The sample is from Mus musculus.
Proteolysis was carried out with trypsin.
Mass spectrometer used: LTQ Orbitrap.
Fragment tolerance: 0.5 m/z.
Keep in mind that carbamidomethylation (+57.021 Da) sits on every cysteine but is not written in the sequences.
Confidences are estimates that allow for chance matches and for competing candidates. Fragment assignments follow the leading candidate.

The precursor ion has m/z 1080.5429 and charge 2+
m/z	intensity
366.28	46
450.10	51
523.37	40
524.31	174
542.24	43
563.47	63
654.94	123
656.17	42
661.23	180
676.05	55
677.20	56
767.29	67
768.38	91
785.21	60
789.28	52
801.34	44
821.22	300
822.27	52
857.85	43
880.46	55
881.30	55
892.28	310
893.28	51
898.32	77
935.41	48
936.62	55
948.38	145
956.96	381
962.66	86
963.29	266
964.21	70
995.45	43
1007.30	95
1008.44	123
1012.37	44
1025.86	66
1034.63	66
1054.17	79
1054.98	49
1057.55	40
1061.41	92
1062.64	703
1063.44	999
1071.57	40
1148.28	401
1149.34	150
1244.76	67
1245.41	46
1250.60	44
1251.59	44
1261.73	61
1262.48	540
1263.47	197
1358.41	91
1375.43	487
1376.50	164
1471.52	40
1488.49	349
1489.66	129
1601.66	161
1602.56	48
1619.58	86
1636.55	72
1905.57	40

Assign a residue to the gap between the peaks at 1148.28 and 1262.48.
The two peaks differ by 114.20; this matches asparagine (N), residue mass 114.04.

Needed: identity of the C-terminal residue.
Arginine (R).

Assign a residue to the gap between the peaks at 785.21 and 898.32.
Difference 113.11, in line with leucine or isoleucine (L/I) (residue mass 113.08).

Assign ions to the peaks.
[(524.31, "y5"), (661.23, "y6"), (821.22, "y7"), (892.28, "y8"), (963.29, "y9"), (1148.28, "y11"), (1262.48, "y12"), (1375.43, "y13"), (1488.49, "y14"), (1601.66, "y15"), (801.34, "y15(2+)"), (857.85, "y16(2+)"), (956.96, "y18(2+)"), (785.21, "b7"), (898.32, "b8"), (1012.37, "b9"), (1636.55, "b15"), (1245.41, "y12-NH3"), (1358.41, "y13-NH3"), (767.29, "b7-H2O"), (880.46, "b8-H2O"), (995.45, "b9-NH3"), (1250.60, "b12-H2O"), (1619.58, "b15-NH3"), (948.38, "y18-H2O(2+) or y18-NH3(2+)"), (1071.57, "parent-H2O(2+)"), (822.27, "y7 isotope"), (893.28, "y8 isotope"), (964.21, "y9 isotope"), (1149.34, "y11 isotope"), (1263.47, "y12 isotope"), (1376.50, "y13 isotope"), (1489.66, "y14 isotope"), (1602.56, "y15 isotope")]

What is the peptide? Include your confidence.
CSPTLLLLNGQAACHSAQGR(+6.02)
Match confidence: high, 99%

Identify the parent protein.
Coatomer subunit epsilon (Cope, O89079), residues 212 to 231.